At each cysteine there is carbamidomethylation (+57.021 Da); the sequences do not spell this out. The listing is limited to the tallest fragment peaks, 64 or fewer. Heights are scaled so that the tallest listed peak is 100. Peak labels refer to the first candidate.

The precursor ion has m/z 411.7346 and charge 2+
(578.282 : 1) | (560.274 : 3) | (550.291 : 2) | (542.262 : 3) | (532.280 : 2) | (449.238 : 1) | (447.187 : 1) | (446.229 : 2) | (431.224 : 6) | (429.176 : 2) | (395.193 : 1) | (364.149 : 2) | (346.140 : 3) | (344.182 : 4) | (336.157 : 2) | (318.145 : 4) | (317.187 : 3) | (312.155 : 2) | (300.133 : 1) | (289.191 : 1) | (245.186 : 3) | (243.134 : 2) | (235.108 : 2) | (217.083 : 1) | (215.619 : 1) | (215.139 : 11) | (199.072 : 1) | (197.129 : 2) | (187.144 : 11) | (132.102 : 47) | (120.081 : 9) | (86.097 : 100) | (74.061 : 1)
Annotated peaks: y1 (132.10) | y2 (245.19) | b2 (215.14) | b3 (344.18) | b5 (578.28) | b2-H2O (197.13) | b5-H2O (560.27) | a1 (74.06) | a2 (187.14) | a5 (550.29) | int ES-H2O (199.07) | int ES (217.08) | int SF (235.11) | int LE (243.13) | int ESF-H2O (346.14) | int ESF (364.15) | L/I immonium (86.10) | F immonium (120.08)
Candidate: TLESFLL
Certainty: firm, 99%
Theoretical neutral mass: 821.4535 Da; Bonds covered: 4 of 6; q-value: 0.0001; From protein: DNA-binding protein (GPY51_17440, A0A6L9JMI1); Species: Photorhabdus laumondii; Stretches of unproven order: T1-L2, S4-F5

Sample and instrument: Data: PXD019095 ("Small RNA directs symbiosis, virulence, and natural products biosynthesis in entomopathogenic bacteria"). Origin (species): Photorhabdus laumondii. The proteins underwent trypsin digestion. The mass spectrometer used for acquisition was Q Exactive.